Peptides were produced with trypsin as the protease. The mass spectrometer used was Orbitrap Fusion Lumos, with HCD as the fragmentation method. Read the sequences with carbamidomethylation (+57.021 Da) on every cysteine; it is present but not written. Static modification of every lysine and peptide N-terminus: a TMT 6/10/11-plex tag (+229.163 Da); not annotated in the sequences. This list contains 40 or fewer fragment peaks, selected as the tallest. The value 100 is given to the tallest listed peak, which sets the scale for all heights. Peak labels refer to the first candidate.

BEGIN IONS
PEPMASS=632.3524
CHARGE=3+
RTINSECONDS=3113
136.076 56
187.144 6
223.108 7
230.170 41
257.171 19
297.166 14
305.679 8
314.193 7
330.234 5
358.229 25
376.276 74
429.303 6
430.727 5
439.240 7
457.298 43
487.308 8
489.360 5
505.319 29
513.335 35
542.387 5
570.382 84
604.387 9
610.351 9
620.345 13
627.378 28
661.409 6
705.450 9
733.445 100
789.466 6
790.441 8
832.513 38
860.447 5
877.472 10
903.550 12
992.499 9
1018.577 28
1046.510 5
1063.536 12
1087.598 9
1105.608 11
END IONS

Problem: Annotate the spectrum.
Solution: {"376.276": "y1", "513.335": "y2", "257.171": "y2(2+)", "627.378": "y3", "314.193": "y3(2+)", "790.441": "y4", "877.472": "y5", "439.240": "y5(2+)", "992.499": "y6", "1063.536": "y7", "358.229": "b1", "457.298": "b2", "570.382": "b3", "733.445": "b4", "832.513": "b5", "903.550": "b6", "1018.577": "b7", "1105.608": "b8", "610.351": "y3-17", "305.679": "y3-17(2+)", "860.447": "y5-17", "430.727": "y5-17(2+)", "1046.510": "y7-17", "1087.598": "b8-18", "330.234": "a1", "429.303": "a2", "542.387": "a3", "705.450": "a4", "136.076": "Imm-Y", "230.170": "whole tag"}

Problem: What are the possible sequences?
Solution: QVLYVADSYNHK 0.99

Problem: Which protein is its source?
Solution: NHL repeat-containing protein 2 (Nhlrc2, Q8BZW8), residues 487 to 498.

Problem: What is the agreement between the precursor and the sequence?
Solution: Calculated m/z: 632.3524; error: 0.0 ppm.